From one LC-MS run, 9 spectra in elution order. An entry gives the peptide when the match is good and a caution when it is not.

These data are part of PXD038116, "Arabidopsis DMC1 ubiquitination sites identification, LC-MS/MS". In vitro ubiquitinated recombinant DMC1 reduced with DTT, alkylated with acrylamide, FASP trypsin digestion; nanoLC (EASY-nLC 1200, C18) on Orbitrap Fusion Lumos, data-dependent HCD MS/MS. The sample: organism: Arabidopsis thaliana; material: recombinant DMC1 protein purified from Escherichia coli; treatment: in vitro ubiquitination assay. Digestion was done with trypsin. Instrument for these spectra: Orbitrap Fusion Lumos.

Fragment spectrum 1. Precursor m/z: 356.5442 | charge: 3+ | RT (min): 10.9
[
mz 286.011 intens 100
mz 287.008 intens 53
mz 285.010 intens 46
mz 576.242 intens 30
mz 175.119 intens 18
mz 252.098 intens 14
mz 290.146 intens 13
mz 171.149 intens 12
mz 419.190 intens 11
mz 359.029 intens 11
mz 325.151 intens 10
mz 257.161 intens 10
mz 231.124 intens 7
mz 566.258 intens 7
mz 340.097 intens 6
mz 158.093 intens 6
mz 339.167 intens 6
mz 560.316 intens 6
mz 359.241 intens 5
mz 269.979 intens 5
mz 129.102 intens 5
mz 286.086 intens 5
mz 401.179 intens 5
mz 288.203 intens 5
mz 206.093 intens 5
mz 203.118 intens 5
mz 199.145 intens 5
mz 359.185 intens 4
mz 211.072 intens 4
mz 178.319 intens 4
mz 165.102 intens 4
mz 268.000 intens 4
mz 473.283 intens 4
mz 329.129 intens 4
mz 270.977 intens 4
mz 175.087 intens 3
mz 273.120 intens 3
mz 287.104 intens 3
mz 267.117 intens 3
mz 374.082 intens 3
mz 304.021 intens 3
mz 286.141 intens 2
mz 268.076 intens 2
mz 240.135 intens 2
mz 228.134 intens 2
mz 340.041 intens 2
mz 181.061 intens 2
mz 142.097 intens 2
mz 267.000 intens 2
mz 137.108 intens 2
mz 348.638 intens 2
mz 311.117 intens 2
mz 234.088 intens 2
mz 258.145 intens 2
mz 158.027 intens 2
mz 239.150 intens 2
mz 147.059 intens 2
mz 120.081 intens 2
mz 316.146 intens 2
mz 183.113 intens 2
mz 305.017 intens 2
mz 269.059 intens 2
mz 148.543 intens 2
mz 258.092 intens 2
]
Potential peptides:
* QKHLSNALR isolated at M+1 | 0.90
Annotation: 175.119 -> y1, 257.161 -> b2, 158.093 -> y1-NH3, 560.316 -> y5, 359.241 -> y3, 288.203 -> y2, 473.283 -> y4, 240.135 -> b2-NH3, 239.150 -> b2-H2O, 120.081 -> b2-H2O^2

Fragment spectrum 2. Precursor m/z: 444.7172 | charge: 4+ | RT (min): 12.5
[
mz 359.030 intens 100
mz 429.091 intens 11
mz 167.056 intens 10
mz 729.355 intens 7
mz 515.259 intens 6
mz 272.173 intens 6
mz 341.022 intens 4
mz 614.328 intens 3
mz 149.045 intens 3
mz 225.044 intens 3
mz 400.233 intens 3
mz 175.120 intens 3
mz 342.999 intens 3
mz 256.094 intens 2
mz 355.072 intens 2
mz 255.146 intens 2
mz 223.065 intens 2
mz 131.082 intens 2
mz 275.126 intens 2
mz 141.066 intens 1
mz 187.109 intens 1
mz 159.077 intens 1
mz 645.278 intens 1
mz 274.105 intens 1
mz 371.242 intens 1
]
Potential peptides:
* NSPNTMLGSTMSSPVPR | 0.35
* M[+15.9949]SHIQRETSC[+71.0371]SRPR isolated at M+1 | 0.25
Another sequence also explains some of the peaks.
Annotation for the first candidate: 272.173 -> y2, 175.120 -> y1, 255.146 -> y2-NH3, 645.278 -> b6, 371.242 -> y3

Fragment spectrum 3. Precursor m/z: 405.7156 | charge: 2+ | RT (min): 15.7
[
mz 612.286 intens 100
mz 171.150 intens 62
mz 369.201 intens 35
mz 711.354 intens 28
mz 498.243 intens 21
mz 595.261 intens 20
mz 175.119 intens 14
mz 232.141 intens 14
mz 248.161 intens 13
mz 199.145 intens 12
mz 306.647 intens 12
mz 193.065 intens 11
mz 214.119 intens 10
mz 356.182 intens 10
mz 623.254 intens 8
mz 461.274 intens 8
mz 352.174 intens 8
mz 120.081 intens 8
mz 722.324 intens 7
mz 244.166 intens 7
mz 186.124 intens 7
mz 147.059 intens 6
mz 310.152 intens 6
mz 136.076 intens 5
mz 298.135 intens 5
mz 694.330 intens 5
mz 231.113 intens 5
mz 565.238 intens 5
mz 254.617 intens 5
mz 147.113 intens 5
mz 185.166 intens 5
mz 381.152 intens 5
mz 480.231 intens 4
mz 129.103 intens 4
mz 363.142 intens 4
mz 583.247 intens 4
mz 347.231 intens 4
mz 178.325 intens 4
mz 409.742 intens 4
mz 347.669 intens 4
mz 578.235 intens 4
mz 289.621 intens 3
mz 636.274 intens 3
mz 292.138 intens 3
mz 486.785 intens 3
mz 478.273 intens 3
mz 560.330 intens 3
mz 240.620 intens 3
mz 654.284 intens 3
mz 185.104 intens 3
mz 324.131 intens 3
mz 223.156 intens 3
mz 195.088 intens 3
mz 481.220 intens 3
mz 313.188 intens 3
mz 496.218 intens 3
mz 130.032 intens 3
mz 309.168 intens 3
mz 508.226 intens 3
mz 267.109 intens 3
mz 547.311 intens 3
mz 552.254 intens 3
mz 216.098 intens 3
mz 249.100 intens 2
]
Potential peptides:
* VVNEHGR | 0.99
Annotation: 612.286 -> y5, 171.150 -> a2, 369.201 -> y3, 711.354 -> y6, 498.243 -> y4, 595.261 -> y5-NH3, 175.119 -> y1, 232.141 -> y2, 199.145 -> b2, 306.647 -> y5^2, 214.119 -> int. VN, 356.182 -> y6^2, 352.174 -> y3-NH3, 186.124 -> int. VN-CO, 298.135 -> y5-NH3^2, 694.330 -> y6-NH3, 381.152 -> int. NEH, 480.231 -> y4-H2O, 363.142 -> int. NEH-H2O, 347.669 -> y6-NH3^2, 240.620 -> y4-H2O^2, 324.131 -> int. EHG, 195.088 -> int. HG, 481.220 -> y4-NH3, 313.188 -> b3, 267.109 -> int. EH, 249.100 -> int. EH-H2O

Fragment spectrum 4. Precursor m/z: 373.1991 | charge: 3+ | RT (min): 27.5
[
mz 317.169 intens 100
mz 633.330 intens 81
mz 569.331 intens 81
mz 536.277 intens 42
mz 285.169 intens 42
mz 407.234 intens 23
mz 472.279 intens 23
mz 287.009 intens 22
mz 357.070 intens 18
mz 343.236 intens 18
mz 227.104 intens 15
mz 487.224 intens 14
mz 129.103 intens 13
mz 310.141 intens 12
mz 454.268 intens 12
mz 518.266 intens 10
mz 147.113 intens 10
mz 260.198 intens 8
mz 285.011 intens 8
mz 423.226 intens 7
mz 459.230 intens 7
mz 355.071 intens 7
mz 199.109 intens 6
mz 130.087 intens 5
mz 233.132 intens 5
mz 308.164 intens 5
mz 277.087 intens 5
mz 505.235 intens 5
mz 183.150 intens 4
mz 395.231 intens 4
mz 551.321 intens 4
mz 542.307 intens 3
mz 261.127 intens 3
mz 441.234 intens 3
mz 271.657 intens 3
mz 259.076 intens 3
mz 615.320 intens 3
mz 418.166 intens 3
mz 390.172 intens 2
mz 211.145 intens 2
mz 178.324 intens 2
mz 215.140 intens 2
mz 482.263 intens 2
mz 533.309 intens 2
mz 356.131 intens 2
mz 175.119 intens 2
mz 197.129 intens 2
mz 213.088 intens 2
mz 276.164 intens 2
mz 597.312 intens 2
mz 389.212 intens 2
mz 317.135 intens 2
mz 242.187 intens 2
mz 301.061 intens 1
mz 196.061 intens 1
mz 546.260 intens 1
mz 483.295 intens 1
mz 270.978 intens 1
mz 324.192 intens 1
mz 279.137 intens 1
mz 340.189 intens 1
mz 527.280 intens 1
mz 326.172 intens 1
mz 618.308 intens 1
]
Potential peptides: no confident match

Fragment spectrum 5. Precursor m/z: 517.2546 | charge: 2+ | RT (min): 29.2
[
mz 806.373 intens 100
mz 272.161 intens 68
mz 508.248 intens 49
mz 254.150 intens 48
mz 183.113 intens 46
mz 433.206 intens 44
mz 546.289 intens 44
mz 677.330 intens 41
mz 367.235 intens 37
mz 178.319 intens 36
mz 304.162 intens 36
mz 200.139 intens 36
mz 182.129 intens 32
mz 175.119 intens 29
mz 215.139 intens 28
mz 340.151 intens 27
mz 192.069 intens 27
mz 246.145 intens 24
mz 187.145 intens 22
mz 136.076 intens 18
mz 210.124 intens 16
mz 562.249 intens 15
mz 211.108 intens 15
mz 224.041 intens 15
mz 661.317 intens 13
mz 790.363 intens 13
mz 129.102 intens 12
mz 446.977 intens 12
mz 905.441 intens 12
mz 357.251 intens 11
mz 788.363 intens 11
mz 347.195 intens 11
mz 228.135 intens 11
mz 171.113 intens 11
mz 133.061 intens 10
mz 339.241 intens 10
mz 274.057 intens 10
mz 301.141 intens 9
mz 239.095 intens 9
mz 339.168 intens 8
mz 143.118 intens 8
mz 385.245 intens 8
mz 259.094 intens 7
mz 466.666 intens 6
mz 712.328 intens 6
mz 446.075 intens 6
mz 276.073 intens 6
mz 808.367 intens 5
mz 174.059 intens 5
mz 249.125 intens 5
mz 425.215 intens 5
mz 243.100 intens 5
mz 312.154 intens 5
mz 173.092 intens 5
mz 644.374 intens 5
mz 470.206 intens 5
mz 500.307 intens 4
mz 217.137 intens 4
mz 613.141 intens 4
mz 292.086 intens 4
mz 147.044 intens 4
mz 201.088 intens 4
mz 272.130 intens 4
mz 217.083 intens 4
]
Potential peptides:
* QVEMIEER | 0.99
Annotation: 806.373 -> y6, 508.248 -> prec-H2O^2, 433.206 -> y3, 546.289 -> y4, 677.330 -> y5, 304.162 -> y2, 200.139 -> a2, 175.119 -> y1, 340.151 -> b3-NH3, 210.124 -> b2-H2O, 211.108 -> b2-NH3, 905.441 -> y7, 788.363 -> y6-H2O, 228.135 -> b2, 339.168 -> y5^2, 259.094 -> int. EE, 712.328 -> b6-H2O, 470.206 -> b4-H2O

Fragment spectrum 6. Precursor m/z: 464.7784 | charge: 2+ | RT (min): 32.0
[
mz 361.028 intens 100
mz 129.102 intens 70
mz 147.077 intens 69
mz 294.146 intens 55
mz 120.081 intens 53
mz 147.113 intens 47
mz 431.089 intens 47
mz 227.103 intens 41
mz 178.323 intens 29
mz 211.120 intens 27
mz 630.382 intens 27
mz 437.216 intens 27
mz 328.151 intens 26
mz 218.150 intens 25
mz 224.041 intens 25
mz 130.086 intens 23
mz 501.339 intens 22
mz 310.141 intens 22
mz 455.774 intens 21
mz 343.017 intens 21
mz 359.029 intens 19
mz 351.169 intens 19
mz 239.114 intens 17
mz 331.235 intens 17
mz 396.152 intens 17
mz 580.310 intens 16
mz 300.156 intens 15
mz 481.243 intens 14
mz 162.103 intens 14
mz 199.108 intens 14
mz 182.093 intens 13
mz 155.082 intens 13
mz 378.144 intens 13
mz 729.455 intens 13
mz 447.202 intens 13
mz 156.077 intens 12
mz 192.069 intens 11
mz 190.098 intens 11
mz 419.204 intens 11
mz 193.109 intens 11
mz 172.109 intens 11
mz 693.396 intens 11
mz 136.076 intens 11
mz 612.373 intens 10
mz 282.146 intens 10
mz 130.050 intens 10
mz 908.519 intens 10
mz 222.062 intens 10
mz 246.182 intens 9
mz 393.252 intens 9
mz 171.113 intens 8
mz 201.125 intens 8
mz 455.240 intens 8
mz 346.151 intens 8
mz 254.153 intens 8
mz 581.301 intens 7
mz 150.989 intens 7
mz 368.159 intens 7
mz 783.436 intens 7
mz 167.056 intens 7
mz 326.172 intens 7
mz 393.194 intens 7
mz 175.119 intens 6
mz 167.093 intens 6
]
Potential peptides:
* QAVEAVLAK | 0.99
Annotation: 129.102 -> y1-H2O, 147.113 -> y1, 630.382 -> y6, 218.150 -> y2, 130.086 -> y1-NH3, 501.339 -> y5, 455.774 -> prec-H2O^2, 331.235 -> y3, 580.310 -> b6-H2O, 300.156 -> int. AVE, 481.243 -> b5-H2O, 182.093 -> b2-H2O, 729.455 -> y7, 172.109 -> a2, 693.396 -> b7-H2O, 612.373 -> y6-H2O, 282.146 -> b3-NH3, 201.125 -> y2-NH3

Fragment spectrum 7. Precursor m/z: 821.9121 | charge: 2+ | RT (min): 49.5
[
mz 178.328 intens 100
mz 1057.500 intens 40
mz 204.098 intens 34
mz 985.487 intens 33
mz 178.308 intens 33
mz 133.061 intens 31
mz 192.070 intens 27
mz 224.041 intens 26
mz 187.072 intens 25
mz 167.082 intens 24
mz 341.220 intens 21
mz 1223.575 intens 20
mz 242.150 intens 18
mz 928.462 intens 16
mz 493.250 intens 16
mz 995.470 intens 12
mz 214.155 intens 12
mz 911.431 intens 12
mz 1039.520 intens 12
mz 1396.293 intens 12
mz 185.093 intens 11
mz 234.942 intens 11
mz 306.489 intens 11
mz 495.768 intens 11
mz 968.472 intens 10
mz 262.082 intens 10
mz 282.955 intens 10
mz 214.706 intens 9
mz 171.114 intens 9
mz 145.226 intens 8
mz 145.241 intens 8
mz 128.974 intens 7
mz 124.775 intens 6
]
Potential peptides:
* QIVLNC[+71.0371]GEEPSVVAN | 0.90
Annotation: 1057.500 -> b9, 204.098 -> y2, 133.061 -> y1, 187.072 -> y2-NH3, 341.220 -> b3, 1223.575 -> b11-H2O, 242.150 -> b2, 928.462 -> b8, 214.155 -> a2, 911.431 -> b8-NH3

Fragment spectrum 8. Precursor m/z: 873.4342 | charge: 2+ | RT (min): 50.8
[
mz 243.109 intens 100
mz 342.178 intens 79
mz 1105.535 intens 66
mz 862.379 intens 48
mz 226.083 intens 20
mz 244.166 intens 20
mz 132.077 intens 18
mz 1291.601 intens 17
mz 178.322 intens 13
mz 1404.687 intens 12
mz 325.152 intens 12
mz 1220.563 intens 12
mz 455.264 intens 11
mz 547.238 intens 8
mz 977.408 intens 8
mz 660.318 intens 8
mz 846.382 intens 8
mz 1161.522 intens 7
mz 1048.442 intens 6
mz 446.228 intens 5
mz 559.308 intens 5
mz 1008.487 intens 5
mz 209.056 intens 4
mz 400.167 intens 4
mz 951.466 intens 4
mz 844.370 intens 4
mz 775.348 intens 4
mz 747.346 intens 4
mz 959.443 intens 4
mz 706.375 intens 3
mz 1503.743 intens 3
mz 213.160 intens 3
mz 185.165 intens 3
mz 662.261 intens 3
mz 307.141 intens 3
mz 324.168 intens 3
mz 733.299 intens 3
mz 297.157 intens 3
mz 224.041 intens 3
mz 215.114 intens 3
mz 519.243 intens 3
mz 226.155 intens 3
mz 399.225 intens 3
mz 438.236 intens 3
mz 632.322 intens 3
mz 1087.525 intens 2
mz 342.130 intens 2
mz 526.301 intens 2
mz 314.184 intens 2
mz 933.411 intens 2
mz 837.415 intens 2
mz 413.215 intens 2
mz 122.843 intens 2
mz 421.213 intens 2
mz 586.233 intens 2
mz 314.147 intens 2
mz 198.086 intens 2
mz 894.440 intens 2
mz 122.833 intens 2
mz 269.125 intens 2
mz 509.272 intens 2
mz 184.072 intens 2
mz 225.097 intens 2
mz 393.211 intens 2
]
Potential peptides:
* NQVIADPGGGMFISDPK | 0.99
Annotation: 243.109 -> b2, 342.178 -> b3, 1105.535 -> y11, 226.083 -> b2-NH3, 244.166 -> y2, 1291.601 -> y13, 1404.687 -> y14, 325.152 -> b3-NH3, 1220.563 -> y12, 455.264 -> b4, 547.238 -> int. PGGGMF, 446.228 -> y4, 559.308 -> y5, 1008.487 -> y10, 400.167 -> int. PGGGM, 951.466 -> y9, 706.375 -> y6, 1503.743 -> y15, 213.160 -> int. VI, 185.165 -> int. VI-CO, 324.168 -> b3-H2O, 215.114 -> a2, 226.155 -> y2-H2O, 399.225 -> int. VIAD, 438.236 -> b4-NH3, 1087.525 -> y11-H2O, 526.301 -> b5, 314.184 -> a3, 837.415 -> y7, 894.440 -> y8, 269.125 -> int. PGGG, 509.272 -> b5-NH3, 225.097 -> b2-H2O

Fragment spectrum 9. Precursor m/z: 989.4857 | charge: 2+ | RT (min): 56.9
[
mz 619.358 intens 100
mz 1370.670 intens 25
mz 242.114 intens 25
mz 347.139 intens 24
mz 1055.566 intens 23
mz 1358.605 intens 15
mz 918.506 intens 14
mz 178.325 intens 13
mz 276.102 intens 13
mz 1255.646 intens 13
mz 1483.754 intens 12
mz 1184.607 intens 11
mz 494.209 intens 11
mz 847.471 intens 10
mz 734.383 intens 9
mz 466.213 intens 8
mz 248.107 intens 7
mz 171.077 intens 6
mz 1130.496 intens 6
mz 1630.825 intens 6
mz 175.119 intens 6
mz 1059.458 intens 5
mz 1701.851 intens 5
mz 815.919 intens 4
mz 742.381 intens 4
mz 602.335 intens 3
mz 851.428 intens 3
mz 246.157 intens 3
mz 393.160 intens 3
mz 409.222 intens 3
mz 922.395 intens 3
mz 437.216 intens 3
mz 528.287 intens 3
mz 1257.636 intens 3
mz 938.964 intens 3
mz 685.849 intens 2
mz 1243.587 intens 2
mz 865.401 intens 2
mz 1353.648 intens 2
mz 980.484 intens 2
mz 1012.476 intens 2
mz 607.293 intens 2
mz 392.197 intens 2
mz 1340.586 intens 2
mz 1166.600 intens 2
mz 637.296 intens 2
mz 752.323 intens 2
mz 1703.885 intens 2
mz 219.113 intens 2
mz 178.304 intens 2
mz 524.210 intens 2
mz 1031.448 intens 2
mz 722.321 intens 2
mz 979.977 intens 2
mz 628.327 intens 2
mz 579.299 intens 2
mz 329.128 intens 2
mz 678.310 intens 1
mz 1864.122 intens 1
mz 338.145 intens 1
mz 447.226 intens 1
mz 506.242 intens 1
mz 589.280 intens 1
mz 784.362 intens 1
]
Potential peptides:
* TC[+71.0371]AFIDAEHALDPIYAR isolated at M+1 | 0.99
Annotation: 619.358 -> y5, 1370.670 -> y12, 347.139 -> b3, 1055.566 -> y9, 1358.605 -> b12, 918.506 -> y8, 276.102 -> b2, 1255.646 -> y11, 1483.754 -> y13, 1184.607 -> y10, 494.209 -> b4, 847.471 -> y7, 734.383 -> y6, 466.213 -> a4, 248.107 -> a2, 1130.496 -> b10, 1630.825 -> y14, 175.119 -> y1, 1059.458 -> b9, 1701.851 -> y15, 815.919 -> y14^2, 742.381 -> y13^2, 602.335 -> y5-NH3, 851.428 -> y15^2, 246.157 -> y2, 393.160 -> int. C[+71.0371]AF, 409.222 -> y3, 922.395 -> b8, 437.216 -> int. HALD, 528.287 -> y9^2, 1243.587 -> b11, 1353.648 -> y12-NH3, 980.484 -> prec-H2O^2 iso1, 607.293 -> b5, 392.197 -> y3-NH3, 1340.586 -> b12-H2O, 1166.600 -> y10-H2O, 219.113 -> int. AF, 722.321 -> b6, 979.977 -> prec-H2O^2, 628.327 -> y11^2, 579.299 -> a5, 329.128 -> b3-H2O, 338.145 -> int. AEH, 447.226 -> int. AFID, 506.242 -> int. C[+71.0371]AFI, 589.280 -> b5-H2O